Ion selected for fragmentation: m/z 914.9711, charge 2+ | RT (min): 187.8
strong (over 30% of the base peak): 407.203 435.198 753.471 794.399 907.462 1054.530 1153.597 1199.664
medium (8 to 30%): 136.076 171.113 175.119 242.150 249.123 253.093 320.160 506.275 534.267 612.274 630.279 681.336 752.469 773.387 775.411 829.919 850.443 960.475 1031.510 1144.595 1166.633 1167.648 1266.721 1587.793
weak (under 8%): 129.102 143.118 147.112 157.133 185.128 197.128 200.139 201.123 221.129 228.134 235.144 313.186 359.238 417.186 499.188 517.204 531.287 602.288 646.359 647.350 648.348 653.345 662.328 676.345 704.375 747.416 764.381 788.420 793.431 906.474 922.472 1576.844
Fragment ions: 175.119 -> y1 +R; 1199.664 -> y11; 1576.844 -> y14 +YTI; 253.093 -> b2 +HD; 517.204 -> b4 +YT; 1153.597 -> b10; 499.188 -> b4-H2O; 612.274 -> b5-H2O; 136.076 -> immonium Y
ID: HDYTIPELALVDVSTR
Match confidence: 90%
Mods: none
Calculated mass: 1827.9367 Da
Error: -4.9 ppm
Intensity explained: 18%
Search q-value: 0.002
Precursor neutral mass: 1827.928 Da

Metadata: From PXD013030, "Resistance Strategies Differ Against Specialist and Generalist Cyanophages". Sample details: organism: Synechococcus; treatment: cyanophage infection. Digestion protease: trypsin. The measurements used Q Exactive as the mass spectrometer and HCD for fragmentation.